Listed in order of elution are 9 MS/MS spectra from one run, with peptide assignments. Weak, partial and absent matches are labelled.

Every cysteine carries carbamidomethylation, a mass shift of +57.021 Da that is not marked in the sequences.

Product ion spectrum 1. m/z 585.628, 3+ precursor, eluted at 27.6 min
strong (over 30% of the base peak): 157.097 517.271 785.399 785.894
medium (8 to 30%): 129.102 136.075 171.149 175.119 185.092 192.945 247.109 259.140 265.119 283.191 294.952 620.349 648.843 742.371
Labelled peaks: 175.119: y1 +R | 517.271: y5 | 259.140: y5 2+ | 648.843: y12 2+ | 785.399: y14 2+ +SW | 185.092: b2 +SP | 742.371: b6 | 157.097: a2 | 785.894: y14 2+ M+1
Candidates:
#1 SPSWQRPNQGVPSTGR as its M+1 isotope, probability 0.80

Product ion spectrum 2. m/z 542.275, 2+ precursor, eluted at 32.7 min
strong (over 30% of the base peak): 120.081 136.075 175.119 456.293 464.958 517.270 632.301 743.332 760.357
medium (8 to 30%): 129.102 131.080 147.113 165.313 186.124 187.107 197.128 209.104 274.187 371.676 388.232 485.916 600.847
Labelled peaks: 175.119: y1 +R | 274.187: y2 +V | 388.232: y3 +N | 517.270: y4 +E | 632.301: y5 +D | 760.357: y6 +Q | 743.332: y6-NH3 | 371.676: y6-H2O 2+ | 197.128: a2
Candidates:
#1 (pyro)-QLVQDENVR, probability 0.99
Residues whose order the peaks leave open: Q1-V3

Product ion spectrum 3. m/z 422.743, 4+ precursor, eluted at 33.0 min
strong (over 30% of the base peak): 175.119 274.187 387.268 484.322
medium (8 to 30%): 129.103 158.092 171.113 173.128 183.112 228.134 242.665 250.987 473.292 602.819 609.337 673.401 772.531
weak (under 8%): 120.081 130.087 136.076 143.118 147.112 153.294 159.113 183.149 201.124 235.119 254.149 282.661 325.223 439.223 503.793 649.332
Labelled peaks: 175.119: y1 +R | 274.187: y2 +V | 387.268: y3 +L | 484.322: y4 +P | 242.665: y4 2+ | 228.134: b2 +LN | 602.819: b11 2+ | 158.092: y1-NH3 | 173.128: int. SI-CO | 183.112: int. SI-H2O | 201.124: int. SI | 235.119: int. PH | 649.332: int. PHSIVD
Candidates:
#1 LNAEKPHSIVDPLVR, probability 0.90
Residues whose order the peaks leave open: L1-N2, A3-D11

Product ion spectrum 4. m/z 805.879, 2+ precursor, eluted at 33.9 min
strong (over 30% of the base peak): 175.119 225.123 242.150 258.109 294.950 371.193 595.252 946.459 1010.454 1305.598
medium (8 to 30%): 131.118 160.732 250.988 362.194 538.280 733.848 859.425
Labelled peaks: 175.119: y1 +R | 595.252: y5 | 1010.454: y9 | 242.150: b2 +LQ | 371.193: b3 +E | 859.425: y8-CH4SO | 946.459: y9-CH4SO | 225.123: b2-NH3 | 258.109: int. QE
Candidates:
#1 LQEMVSSIQASM(ox)DR, probability 0.90
Residues whose order the peaks leave open: L1-Q2, M4-V5, S6-Q9, A10-D13

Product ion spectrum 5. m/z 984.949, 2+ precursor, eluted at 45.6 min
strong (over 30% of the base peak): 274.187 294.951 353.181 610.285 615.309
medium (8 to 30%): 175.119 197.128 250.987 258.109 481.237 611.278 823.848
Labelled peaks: 175.119: y1 +R | 274.187: y2 +V | 615.309: y5 +PED | 353.181: b3 +(pyro)-QIQ | 481.237: b4 +Q | 610.285: b5 +E | 197.128: a2 | 258.109: int. QE
Candidates:
#1 (pyro)-QIQQELEQCDVPEDVR, probability 0.90
Residues whose order the peaks leave open: Q1-Q3, L6-V11, P12-D14

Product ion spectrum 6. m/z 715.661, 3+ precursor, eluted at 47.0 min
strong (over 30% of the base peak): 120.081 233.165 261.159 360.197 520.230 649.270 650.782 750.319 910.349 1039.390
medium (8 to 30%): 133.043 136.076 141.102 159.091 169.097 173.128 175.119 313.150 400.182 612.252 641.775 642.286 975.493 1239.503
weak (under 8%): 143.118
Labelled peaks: 175.119: y1 +R | 360.197: y3 +GQ | 520.230: y4 +C | 649.270: y5 +E | 750.319: y6 +T | 910.349: y7 +C | 1039.390: y8 +E | 1239.503: y10 +SI | 261.159: b2 +LF | 975.493: b10-H2O | 233.165: a2 | 141.102: int. PA-CO | 169.097: int. PA | 313.150: int. PASG | 400.182: int. PASGS | 120.081: imm F | 133.043: imm C(cam)
Candidates:
#1 LFFPASGSVSIECTECGQR, probability 0.99
Residues whose order the peaks leave open: L1-F2, F3-V9, S10-I11, G17-Q18

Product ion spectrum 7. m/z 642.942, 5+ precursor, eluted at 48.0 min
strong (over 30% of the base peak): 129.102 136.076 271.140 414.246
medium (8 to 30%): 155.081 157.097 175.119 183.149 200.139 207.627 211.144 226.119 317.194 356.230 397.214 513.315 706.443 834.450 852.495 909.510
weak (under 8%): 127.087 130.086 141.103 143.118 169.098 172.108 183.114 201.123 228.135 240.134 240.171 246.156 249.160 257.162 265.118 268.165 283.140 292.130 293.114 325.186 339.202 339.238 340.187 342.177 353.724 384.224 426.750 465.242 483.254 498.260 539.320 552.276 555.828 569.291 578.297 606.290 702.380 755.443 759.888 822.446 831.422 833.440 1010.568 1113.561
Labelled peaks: 175.119: y1 +R | 246.156: y2 +A | 317.194: y3 +A | 414.246: y4 +P | 207.627: y4 2+ | 513.315: y5 +V | 257.162: y5 2+ | 755.443: y7 +IE | 852.495: y8 +P | 426.750: y8 2+ | 909.510: y9 +G | 1010.568: y10 +T | 157.097: b2 +GV | 271.140: b3 +N | 384.224: b4 +I | 552.276: b7-NH3 | 129.102: a2 | 356.230: a4 | 127.087: int. GP-CO | 141.103: int. PA-CO | 155.081: int. GP | 169.098: int. PA | 183.114: int. VT-H2O | 183.149: int. PL-CO | 200.139: int. NI-CO | 201.123: int. VT | 211.144: int. PL | 226.119: int. PQ | 228.135: int. NI | 240.134: int. PAA | 265.118: int. YE-CO | 268.165: int. GPI | 283.140: int. GPQ | 293.114: int. YE | 325.186: int. PQV | 339.202: int. VPAA | 339.238: int. KPL | 340.187: int. PIE | 342.177: int. NIGG | 483.254: int. PQVTG | 136.076: imm Y
Candidates:
#1 GVNIGGAGSYIYEKPLAEGPQVTGPIEVPAAR, probability 0.90
Residues whose order the peaks leave open: G1-V2, G5-V22, I26-E27

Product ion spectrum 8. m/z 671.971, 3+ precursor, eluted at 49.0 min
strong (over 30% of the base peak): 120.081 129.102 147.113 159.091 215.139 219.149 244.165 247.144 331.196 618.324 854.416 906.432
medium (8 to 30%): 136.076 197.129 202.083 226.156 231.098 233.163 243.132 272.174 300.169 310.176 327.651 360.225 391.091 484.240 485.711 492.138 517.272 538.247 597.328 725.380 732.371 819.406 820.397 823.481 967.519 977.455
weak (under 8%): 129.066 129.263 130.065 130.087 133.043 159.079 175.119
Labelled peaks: 147.113: y1 +K | 244.165: y2 +P | 331.196: y3 +S | 517.272: y4 +W | 618.324: y5 +T | 732.371: y6 +N | 819.406: y7 +S | 906.432: y8 +S | 977.455: y9 +A | 247.144: b2 +VF | 360.225: b3 +I | 129.102: y1-H2O | 130.087: y1-NH3 | 226.156: y2-H2O | 538.247: y10-NH3 2+ | 219.149: a2 | 202.083: int. SN | 272.174: int. IW-CO | 300.169: int. IW | 391.091: int. CDD | 492.138: int. TCDD | 120.081: imm F | 133.043: imm C(cam) | 159.091: imm W
Candidates:
#1 VFIWTCDDASSNTWSPK, probability 0.99
Residues whose order the peaks leave open: V1-F2, W4-D8

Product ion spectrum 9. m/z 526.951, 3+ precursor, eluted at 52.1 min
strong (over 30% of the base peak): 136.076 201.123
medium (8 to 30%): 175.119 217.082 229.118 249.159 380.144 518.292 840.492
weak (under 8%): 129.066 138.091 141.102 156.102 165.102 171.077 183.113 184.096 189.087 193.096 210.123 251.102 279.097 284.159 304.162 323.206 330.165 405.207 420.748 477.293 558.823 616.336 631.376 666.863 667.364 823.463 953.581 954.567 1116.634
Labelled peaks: no assignments
Candidates: no peptide assigned

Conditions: The sample was prepared from Homo sapiens. The sample: extract: immunoprecipitation of PFN1; genotype: wild-type PFN1. Proteins were subjected to digestion with trypsin. For these measurements the instrument was Q Exactive and fragmentation was done by HCD.